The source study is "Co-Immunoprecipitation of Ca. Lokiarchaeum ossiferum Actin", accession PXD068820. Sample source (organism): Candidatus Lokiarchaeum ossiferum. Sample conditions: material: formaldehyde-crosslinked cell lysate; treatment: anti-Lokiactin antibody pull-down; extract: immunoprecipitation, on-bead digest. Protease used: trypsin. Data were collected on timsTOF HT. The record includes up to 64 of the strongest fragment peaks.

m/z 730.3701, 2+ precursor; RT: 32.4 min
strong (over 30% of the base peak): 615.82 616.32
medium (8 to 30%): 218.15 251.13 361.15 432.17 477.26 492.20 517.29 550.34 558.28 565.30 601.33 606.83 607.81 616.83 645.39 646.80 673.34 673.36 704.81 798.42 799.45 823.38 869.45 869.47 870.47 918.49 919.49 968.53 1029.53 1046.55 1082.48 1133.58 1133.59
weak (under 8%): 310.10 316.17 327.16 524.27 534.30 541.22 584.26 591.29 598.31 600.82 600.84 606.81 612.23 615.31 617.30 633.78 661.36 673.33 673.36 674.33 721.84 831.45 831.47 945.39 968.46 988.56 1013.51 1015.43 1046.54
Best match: DNYVVAHLNATSR (very likely)
Elemental formula: C62H98N20O21 | Monoisotopic mass: 1458.7215 Da | Precursor error: +2.8 ppm | Share of listed intensity explained: 40% | Bond coverage: 6 of 12 | Order taken from the database: D1-N2, L8-R13
Interpreted peaks: 492.20 [b4]; 534.30 [y10^2]; 591.29 [b11-NH3^2]; 606.83 [y11-H2O^2]; 615.82 [y11^2]; 616.32 [y11^2 13C]; 661.36 [y6]; 721.84 [precursor-NH3^2]; 798.42 [y7]; 869.45 [y8]; 968.53 [y9]
Further peaks fit a co-eluting peptide: DDPSQSTNVLGEAK/2 at m/z 730.85, with 218.15 [y2]; 517.29 [y5]; 831.45 [y8]; 1046.54 [y10]; 1133.58 [y11]